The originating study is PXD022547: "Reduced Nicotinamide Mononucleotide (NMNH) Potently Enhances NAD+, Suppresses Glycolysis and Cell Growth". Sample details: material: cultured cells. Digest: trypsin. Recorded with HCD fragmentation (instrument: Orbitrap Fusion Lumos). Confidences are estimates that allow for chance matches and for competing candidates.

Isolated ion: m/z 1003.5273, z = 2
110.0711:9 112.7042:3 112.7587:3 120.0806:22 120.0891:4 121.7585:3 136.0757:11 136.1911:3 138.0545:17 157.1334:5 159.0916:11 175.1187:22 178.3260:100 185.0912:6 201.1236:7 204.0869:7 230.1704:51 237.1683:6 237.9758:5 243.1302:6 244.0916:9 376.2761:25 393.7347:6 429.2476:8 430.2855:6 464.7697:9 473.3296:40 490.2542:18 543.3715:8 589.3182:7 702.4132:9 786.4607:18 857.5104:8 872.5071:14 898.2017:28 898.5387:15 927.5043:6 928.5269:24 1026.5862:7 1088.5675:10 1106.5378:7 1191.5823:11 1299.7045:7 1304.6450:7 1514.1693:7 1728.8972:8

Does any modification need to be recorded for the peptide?
Yes, list a TMT 6/10/11-plex tag on the N-terminus.

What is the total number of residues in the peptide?
Number of residues: 15.

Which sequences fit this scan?
[TMT6plex]-MEVLTDSEGWILIDR (confident, 99%)

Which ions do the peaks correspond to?
175.1187: y1, 872.5071: y7, 1088.5675: y9, 1304.6450: y11, 490.2542: b2, 589.3182: b3, 702.4132: b4, 1191.5823: b9, 159.0916: W immonium, 230.1704: tag ion

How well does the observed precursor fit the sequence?
The mass error is +0.4 ppm, as the calculated m/z is 1003.5269.

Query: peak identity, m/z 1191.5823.
m/z 1191.5823 is identified as b9, representing the first 9 residues (MEVLTDSEG), charge 1+.

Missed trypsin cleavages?
None.